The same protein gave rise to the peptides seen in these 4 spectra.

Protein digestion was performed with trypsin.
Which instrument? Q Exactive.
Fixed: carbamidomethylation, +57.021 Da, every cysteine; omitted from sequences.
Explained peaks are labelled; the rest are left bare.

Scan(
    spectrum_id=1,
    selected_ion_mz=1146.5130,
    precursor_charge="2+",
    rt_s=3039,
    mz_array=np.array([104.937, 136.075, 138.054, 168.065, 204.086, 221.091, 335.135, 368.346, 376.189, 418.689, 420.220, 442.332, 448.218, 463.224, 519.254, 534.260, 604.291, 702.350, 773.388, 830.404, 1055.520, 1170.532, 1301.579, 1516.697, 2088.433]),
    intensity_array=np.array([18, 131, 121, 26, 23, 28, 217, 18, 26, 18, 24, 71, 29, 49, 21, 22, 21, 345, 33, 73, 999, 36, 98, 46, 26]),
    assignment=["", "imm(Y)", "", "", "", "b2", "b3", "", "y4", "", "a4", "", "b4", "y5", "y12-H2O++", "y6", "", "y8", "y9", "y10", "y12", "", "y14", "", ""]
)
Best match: YGNIEAEDVMDPQGAPAASGSGR (0.98)

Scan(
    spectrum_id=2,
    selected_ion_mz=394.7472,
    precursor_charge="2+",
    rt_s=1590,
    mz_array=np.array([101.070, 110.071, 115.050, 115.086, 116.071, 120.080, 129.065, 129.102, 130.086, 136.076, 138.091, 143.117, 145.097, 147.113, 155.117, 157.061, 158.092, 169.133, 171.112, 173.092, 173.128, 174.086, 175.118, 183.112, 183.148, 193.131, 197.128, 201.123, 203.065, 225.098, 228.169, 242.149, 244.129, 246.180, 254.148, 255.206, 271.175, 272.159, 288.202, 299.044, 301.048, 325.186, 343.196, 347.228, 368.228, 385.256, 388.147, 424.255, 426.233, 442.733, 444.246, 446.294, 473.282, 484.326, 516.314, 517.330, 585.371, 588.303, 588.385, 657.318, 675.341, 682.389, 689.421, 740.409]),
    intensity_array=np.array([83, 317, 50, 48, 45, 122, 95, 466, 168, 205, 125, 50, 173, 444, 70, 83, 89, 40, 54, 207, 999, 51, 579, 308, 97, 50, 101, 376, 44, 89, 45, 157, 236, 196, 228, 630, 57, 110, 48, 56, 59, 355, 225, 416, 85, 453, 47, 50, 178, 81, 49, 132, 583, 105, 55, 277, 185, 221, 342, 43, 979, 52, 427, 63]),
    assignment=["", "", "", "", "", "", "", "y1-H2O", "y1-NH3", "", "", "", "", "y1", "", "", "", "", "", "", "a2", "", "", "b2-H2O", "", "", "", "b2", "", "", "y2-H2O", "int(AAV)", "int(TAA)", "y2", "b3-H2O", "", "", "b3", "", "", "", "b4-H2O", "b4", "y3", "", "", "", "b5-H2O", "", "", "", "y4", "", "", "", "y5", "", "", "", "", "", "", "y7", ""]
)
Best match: VTAAVTVK (0.99)

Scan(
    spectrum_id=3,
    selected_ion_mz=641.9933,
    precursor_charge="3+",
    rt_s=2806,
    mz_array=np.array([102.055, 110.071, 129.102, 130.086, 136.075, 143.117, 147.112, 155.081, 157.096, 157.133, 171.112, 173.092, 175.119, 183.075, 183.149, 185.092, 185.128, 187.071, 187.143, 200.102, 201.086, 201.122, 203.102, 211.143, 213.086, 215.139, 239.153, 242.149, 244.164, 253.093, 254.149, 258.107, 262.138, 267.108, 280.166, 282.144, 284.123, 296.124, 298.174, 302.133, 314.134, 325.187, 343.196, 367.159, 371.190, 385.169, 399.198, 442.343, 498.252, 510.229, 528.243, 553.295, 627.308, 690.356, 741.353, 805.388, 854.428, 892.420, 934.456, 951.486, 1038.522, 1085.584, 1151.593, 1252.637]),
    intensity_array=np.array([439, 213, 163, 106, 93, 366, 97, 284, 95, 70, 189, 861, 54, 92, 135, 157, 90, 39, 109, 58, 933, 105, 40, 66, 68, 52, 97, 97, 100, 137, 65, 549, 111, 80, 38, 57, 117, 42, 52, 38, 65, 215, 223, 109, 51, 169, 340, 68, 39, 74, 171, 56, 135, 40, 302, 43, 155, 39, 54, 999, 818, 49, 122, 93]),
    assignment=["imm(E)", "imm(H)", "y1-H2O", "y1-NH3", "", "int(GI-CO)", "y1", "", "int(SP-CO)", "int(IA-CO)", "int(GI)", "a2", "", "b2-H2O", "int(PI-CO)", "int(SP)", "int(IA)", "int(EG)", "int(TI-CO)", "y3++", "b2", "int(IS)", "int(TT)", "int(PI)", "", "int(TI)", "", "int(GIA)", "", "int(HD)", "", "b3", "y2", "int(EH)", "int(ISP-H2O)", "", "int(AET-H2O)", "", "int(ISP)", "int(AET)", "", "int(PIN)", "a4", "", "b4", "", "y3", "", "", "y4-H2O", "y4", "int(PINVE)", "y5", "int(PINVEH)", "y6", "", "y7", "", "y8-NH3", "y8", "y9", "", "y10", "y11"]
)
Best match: AEGIAETTISPINVEHDK (0.99)

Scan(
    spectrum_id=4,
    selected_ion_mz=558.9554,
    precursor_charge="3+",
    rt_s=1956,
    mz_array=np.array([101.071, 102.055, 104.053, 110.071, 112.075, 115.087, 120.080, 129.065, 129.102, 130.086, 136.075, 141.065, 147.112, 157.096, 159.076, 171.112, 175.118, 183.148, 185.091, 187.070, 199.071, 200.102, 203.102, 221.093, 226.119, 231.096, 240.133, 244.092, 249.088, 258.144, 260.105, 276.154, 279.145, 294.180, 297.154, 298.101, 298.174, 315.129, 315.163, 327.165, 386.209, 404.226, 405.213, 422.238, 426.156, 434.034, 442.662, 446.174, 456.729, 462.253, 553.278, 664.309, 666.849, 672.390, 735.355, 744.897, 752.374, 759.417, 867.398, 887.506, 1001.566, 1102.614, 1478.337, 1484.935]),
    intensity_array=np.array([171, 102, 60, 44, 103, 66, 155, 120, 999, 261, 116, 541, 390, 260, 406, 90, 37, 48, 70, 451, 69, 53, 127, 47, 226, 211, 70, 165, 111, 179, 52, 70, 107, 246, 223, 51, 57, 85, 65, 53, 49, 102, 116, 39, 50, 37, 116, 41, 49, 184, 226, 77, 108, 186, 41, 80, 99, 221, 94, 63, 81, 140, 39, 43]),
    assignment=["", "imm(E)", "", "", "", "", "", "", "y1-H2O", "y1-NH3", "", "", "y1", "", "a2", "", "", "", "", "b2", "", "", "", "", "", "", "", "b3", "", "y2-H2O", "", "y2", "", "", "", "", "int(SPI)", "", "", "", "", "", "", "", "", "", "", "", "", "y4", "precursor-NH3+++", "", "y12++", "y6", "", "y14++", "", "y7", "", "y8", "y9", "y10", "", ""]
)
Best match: ADGVTETNKSPISVEK (0.99)

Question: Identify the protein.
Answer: BIG2 domain-containing protein (HMPREF9195_01291, A0AA87NSU6, Treponema medium).

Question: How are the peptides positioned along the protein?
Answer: ADGVTETNKSPISVEK (54-69), VTAAVTVK (107-114), AEGIAETTISPINVEHDK (231-248), YGNIEAEDVMDPQGAPAASGSGR (542-564).

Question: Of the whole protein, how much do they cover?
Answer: Coverage by residue: 65 of 604 (11%).